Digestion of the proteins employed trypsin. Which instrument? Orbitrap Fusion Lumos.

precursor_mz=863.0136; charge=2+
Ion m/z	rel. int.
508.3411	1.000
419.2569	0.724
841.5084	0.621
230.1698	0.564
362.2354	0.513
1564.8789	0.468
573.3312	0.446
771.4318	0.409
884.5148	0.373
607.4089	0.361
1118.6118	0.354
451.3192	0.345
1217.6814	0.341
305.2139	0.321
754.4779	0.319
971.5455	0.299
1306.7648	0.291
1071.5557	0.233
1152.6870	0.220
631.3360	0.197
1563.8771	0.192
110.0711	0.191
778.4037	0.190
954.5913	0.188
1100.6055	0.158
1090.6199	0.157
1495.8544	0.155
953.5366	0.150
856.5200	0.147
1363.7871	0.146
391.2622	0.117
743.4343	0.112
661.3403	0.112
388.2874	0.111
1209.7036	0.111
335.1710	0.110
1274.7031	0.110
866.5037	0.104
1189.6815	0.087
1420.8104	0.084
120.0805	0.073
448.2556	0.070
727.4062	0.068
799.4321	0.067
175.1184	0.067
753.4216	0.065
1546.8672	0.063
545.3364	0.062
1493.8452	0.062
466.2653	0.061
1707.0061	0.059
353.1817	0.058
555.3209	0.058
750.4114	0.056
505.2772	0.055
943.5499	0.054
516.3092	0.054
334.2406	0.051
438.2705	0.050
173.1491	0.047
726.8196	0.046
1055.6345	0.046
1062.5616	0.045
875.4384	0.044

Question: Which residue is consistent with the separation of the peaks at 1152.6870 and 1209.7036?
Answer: With a residue mass of 57.0215, glycine (G) matches the gap of 57.0166.

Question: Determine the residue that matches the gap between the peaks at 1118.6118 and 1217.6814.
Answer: Peak-to-peak difference 99.0696; matches valine (V), residue mass 99.0684.

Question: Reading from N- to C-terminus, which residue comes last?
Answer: K, that is, lysine.

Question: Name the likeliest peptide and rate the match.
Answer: {"(tmtpro)-GGPGPTLSFVGK(tmtpro)": "very strong, 99%"}

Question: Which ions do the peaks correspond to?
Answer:
120.0805 → imm. F
305.2139 → cleaved tag
334.2406 → a1
353.1817 → internal PGPT
362.2354 → b1
391.2622 → a2
419.2569 → b2
451.3192 → y1
466.2653 → internal PGPTL
508.3411 → y2
516.3092 → b3
545.3364 → a4
555.3209 → b4-H2O
573.3312 → b4
607.4089 → y3
743.4343 → a6
753.4216 → b6-H2O
754.4779 → y4
771.4318 → b6
841.5084 → y5
856.5200 → a7
866.5037 → b7-H2O
884.5148 → b7
943.5499 → a8
953.5366 → b8-H2O
954.5913 → y6
971.5455 → b8
1055.6345 → y7
1090.6199 → a9
1100.6055 → b9-H2O
1118.6118 → b9
1152.6870 → y8
1189.6815 → a10
1209.7036 → y9
1217.6814 → b10
1274.7031 → b11
1306.7648 → y10
1363.7871 → y11

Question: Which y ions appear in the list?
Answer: y1, y2, y3, y4, y5, y6, y7, y8, y9, y10 and y11.

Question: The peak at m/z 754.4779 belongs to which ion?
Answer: That's y4 at m/z 754.4779, in other words the last 4 residues (FVGK), charge 1+.

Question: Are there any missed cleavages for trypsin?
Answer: It has none.

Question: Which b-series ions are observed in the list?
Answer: b1, b2, b3, b4, b6, b7, b8, b9, b10 and b11.